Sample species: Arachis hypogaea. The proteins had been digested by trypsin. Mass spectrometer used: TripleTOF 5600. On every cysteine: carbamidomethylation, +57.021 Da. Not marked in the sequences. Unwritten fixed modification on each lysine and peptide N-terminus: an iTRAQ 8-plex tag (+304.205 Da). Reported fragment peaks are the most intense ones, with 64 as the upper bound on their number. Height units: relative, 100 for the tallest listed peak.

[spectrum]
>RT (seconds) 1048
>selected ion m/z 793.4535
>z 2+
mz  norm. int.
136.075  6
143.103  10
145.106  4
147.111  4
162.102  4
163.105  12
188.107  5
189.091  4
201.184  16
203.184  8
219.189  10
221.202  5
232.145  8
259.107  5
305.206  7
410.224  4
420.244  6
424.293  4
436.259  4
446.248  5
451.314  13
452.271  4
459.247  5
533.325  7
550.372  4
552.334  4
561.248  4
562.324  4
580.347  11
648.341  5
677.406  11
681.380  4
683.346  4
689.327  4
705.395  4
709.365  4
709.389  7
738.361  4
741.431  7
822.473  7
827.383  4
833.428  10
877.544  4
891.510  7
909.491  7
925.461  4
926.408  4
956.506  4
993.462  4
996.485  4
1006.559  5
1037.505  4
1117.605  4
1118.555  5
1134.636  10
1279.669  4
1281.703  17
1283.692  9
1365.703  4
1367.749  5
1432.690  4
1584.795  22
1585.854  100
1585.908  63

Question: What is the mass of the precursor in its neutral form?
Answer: 1584.892 Da, the result of (m/z minus 1.00728) times 2.

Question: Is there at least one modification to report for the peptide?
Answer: No, none.

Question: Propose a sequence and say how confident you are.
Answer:
1) FQELSPEK: almost certain, 99%

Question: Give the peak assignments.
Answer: 424.29 is a1; 451.31 is y1; 552.33 is a2; 562.32 is b2-H2O; 580.35 is b2; 677.41 is y3; 681.38 is a3; 709.39 is b3; 822.47 is b4; 877.54 is y5; 891.51 is b5-H2O; 909.49 is b5; 1006.56 is b6; 1117.61 is b7-H2O; 1118.56 is b7-NH3; 1134.64 is y7; 1585.91 is precursor

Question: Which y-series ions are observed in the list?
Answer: y1, y3, y5 and y7.

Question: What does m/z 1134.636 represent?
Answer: The peak at m/z 1134.636 belongs to y7, i.e. the last 7 residues (QELSPEK), charge 1+.

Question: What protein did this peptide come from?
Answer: T-complex protein 1 subunit epsilon (Ahy_B10g101769, A0A444X0C6), residues 341 to 348; it is shared, with other genes numbering 1.

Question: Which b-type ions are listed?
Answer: b2, b3, b4, b5 and b6.